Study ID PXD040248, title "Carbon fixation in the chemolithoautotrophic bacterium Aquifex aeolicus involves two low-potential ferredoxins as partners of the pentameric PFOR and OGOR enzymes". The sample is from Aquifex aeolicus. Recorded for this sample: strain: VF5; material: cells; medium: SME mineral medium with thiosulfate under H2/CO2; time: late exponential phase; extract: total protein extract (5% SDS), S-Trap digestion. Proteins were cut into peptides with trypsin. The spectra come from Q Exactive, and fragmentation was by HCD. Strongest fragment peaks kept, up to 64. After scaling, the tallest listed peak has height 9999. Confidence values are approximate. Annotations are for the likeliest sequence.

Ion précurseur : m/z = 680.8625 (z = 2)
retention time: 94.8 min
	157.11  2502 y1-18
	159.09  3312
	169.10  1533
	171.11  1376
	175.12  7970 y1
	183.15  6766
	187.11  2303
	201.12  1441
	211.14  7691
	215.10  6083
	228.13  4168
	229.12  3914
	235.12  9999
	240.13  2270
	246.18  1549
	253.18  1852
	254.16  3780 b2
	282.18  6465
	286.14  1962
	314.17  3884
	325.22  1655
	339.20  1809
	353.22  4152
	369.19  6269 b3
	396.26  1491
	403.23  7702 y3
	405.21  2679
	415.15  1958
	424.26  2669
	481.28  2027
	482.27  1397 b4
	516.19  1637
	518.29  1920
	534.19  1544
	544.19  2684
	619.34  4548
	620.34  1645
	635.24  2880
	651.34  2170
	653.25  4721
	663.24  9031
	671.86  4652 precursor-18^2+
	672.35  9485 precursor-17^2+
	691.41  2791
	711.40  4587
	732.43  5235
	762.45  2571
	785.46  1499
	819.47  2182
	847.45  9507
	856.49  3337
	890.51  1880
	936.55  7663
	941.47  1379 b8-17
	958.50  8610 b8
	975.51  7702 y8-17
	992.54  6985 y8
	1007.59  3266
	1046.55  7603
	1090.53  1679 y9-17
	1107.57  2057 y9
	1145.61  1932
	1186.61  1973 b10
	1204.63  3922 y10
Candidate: RPDLIFTDVER
P(correct): 99%
Other candidates: none close
Elemental formula: C60H97N17O19
Monoisotopic mass: 1359.7147 Da
Mass error: -3.1 ppm
Explained intensity: 31%
Cleavages seen: 6 of 10
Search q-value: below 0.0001
Order not fixed by the main ion series: I5-D8, V9-E10